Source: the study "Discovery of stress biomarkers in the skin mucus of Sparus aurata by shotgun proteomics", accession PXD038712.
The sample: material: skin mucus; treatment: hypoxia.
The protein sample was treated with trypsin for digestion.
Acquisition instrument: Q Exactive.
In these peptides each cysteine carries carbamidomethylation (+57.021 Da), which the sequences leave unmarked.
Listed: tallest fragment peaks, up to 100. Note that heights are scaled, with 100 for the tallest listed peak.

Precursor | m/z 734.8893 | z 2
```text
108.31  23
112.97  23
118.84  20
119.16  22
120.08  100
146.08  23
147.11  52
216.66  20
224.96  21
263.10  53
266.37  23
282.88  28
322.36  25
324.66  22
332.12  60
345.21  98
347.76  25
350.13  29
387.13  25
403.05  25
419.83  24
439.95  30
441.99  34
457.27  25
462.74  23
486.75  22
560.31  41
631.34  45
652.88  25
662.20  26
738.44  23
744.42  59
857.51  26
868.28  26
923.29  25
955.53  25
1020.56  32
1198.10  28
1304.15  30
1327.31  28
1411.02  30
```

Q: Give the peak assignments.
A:
| m/z | ion |
|---|---|
| 147.11 | y1 +K |
| 345.21 | y3 +PT |
| 560.31 | y5 +SQ |
| 631.34 | y6 +A |
| 744.42 | y7 +L |
| 857.51 | y8 +L |
| 1020.56 | y9 +Y |
| 263.10 | b2 +FD |
| 350.13 | b3 +S |
| 332.12 | b3-H2O |
| 120.08 | immonium F |

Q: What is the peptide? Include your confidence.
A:
  FDSVYLLASQPTK [99%]

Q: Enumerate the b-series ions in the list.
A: b2 and b3.

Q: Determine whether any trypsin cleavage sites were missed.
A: Missed cleavages: none.